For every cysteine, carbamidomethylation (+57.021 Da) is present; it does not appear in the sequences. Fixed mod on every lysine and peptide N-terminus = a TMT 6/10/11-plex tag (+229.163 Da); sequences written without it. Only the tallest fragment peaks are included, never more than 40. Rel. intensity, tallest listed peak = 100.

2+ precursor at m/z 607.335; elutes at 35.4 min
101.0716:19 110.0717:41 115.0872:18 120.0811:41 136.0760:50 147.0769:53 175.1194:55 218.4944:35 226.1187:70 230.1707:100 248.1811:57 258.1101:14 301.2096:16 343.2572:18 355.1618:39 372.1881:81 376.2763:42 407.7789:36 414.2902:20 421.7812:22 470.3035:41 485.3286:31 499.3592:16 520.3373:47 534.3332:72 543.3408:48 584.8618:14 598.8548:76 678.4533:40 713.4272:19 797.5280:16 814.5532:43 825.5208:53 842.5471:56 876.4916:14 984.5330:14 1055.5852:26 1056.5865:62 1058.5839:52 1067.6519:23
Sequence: ALAPMYYR
How sure: 90%
Other candidates: n/a
PTMs: only the fixed ones
Chemical formula: C54[13C]4H89N12[15N]O13S
Calculated mass: 1212.6528 Da
Matched intensity: 19%
Bond coverage: 6 of 7
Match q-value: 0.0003
Taxon: Rattus norvegicus
Measured neutral mass: 1212.655 Da
Residues whose order the peaks leave open: P4-M5
Assigned peaks: 136.0760 is imm Y; 175.1194 is y1; 230.1707 is tag ion; 301.2096 is b1; 414.2902 is b2; 485.3286 is b3; 713.4272 is b5; 876.4916 is b6

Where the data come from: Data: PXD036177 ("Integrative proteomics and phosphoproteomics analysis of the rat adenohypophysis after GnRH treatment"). organism=Rattus norvegicus. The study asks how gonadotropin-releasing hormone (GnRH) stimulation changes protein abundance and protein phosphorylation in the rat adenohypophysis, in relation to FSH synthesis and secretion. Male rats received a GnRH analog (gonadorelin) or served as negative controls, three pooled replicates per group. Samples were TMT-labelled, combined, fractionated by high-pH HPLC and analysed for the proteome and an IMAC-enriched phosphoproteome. Experimental condition: material: adenohypophysis; multiplexed conditions: negative control and GnRH (gonadorelin) treated. Digestion was done with trypsin. The fragmentation method was HCD, and the measurements were made on Q Exactive HF.